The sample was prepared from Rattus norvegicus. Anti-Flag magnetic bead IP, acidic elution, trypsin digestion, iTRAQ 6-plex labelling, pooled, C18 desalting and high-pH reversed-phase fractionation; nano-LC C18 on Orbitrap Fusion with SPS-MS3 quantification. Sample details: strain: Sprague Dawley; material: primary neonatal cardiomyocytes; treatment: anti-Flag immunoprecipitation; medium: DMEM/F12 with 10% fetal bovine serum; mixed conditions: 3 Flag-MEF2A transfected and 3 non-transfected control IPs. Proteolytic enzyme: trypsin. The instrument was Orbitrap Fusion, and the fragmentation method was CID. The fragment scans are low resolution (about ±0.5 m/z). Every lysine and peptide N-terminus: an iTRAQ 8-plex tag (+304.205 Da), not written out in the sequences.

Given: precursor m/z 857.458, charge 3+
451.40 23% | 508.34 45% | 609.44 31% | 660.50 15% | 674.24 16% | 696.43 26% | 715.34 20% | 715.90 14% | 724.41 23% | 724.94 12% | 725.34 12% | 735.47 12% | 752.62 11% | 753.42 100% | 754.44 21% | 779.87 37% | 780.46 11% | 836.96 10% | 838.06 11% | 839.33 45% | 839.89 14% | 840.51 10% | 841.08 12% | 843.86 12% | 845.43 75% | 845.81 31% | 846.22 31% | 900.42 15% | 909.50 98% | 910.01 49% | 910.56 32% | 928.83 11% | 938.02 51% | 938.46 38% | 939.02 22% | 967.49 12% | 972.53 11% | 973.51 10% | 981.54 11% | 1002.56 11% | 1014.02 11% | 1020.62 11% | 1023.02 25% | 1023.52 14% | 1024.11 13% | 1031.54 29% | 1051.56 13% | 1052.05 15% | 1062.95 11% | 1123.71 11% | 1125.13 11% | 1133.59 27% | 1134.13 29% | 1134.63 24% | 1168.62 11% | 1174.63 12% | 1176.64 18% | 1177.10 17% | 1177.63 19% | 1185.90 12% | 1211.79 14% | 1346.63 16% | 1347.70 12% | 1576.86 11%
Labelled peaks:
y1 +K 451.40
y2 +G 508.34
y3 +T 609.44
y4 +S 696.43
y5 +G 753.42
y8 +EQL 1123.71
b6 1031.54
b9 +SDL 1346.63
b10^2 +T 724.41
b11 +E 1576.86
b13^2 +QL 909.50
b14^2 +G 938.02
b15^2 +S 981.54
y5-H2O 735.47
b10-H2O^2 715.34
b11-H2O^2 779.87
b15-H2O^2 972.53
b16-H2O^2 1023.02
b17-H2O^2 1051.56
b3 or y10-H2O^2 660.50
b5-H2O or b13-H2O^2 900.42
y5 M+1 754.44
b9 M+1 1347.70
Potential peptides:
#1 NLQEEISDLTEQLGSTGK - 99%
Mods: only the fixed ones | Molecular formula: C95[13C]14H184N28[15N]2O40 | Explained intensity: 46% | Cleavages seen: 9 of 17 | Precursor neutral mass: 2569.352 Da